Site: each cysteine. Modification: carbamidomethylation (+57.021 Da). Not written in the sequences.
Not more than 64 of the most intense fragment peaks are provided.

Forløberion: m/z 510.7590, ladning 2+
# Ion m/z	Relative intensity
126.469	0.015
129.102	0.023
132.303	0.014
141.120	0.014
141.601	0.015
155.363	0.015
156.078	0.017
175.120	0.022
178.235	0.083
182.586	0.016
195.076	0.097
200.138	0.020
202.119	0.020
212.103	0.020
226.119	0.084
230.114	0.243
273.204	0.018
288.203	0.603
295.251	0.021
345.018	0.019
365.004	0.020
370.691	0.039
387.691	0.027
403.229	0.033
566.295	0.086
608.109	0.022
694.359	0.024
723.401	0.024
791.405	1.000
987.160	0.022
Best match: TQPQYN[+0.9840]LR
Confidence: near certain, 99%
PTMs: deamidation on N6; Calculated monoisotopic mass: 1019.5036 Da; Mass error: -0.2 ppm; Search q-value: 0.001; Measured neutral mass: 1019.503 Da; Residues whose order the peaks leave open: T1-Q2
Annotation:
175.12 y1
288.20 y2
403.23 y3
566.30 y4
694.36 y5
791.41 y6
230.11 b2
387.69 y6-NH3^2
212.10 b2-H2O
202.12 a2
226.12 int QP

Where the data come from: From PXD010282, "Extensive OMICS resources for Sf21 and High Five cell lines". Species in the dataset: Spodoptera frugiperda and Trichoplusia ni. Sample conditions: strain: High Five; material: cells; extract: tryptic peptides, high pH reversed-phase prefractionated; method: MaxQuant Andromeda peak list, HCD FTMS. Digestion: trypsin. Fragment m/z values are singly charged equivalents where a charge could be assigned, and as recorded otherwise.